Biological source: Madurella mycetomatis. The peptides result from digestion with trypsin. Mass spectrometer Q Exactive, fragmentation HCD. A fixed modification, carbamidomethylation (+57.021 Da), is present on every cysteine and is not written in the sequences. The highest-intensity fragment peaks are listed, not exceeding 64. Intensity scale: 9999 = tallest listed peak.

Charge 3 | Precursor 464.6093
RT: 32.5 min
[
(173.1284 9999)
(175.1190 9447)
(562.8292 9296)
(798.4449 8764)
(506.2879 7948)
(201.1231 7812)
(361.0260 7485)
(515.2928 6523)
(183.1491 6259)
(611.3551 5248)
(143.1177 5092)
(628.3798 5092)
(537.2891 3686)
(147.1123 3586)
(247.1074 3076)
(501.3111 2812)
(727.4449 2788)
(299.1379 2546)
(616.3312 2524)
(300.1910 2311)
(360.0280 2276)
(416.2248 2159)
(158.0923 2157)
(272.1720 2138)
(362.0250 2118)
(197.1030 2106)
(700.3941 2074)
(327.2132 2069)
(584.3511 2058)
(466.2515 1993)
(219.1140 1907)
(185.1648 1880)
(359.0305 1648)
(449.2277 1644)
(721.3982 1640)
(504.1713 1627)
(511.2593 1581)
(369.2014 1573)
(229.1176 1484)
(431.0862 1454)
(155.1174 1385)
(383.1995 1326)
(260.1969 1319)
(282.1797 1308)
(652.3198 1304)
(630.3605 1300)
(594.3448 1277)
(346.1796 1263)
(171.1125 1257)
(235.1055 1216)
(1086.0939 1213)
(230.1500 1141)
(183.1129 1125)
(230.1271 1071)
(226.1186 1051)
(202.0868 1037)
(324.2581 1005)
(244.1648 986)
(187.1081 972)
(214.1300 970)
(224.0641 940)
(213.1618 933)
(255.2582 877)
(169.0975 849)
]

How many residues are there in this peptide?
Length: 13 residues.

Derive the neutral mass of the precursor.
M = (m/z − 1.00728) × 3 = 1390.806 Da.

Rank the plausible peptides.
GIPIGRPAEVNLR, probability 0.99

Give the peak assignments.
{"a2": 143.1177, "y1-NH3": 158.0923, "b2": 171.1125, "y1": 175.1190, "internal IGR": 327.2132, "y4": 501.3111, "y9 2+": 506.2879, "y10 2+": 562.8292, "y11 2+": 611.3551, "y5": 630.3605, "y7": 798.4449}

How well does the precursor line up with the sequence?
Theoretical m/z = 464.6088, thus error = +1.1 ppm.